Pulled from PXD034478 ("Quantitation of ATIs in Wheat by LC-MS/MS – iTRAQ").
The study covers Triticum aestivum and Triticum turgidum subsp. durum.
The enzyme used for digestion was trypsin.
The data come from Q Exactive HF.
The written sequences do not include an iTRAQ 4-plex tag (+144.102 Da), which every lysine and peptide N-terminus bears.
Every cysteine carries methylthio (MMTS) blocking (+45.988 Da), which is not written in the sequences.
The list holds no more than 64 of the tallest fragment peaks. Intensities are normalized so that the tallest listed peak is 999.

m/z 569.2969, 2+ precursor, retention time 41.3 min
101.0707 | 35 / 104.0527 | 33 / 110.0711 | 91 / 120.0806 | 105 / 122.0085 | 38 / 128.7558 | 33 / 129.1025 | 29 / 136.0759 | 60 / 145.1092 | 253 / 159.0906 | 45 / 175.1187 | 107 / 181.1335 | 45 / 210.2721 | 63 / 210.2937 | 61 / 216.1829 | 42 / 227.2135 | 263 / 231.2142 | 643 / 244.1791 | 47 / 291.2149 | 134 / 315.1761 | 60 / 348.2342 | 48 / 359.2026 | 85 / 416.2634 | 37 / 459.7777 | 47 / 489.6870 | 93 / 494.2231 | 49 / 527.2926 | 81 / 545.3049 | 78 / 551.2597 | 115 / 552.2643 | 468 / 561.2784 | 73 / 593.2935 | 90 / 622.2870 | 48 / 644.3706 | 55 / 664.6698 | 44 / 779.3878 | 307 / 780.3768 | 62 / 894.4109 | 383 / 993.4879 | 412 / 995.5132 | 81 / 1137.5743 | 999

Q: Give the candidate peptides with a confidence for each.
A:
1) VDSVVLGCR (confidence 0.99)

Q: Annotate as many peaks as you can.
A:
175.1187	y1
494.2231	y4
593.2935	y5
779.3878	y7
894.4109	y8
244.1791	b1
359.2026	b2
545.3049	b4
644.3706	b5
527.2926	b4-H2O
216.1829	a1
145.1092	whole tag

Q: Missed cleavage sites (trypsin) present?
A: No, none.

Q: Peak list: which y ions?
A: y1, y4, y5, y7 and y8.